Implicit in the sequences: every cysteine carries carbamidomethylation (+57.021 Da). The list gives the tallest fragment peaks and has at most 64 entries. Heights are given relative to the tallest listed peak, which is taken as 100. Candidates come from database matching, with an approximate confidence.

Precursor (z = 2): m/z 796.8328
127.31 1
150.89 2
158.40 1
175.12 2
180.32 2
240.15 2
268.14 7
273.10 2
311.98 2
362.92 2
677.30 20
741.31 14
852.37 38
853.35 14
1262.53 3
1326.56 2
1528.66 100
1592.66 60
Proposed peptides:
1. [-17.0265]-QRPGM[+15.9949]GDPEQCYR (fairly confident)
Chemical formula: C64H97N21O23S2
Error: +0.2 ppm
Cleavages seen: 3 of 12
Precursor neutral mass: 1591.651 Da
Interpreted peaks:
m/z 175.12: y1
m/z 240.15: a2
m/z 268.14: b2
m/z 677.30: b7-64
m/z 741.31: b7
m/z 852.37: y6
m/z 1592.66: prec

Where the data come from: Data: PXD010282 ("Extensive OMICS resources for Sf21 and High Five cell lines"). The study's record names Spodoptera frugiperda and Trichoplusia ni. The digestion used trypsin. Multiply charged fragments may be listed at their singly charged m/z, since the data were charge-deconvoluted.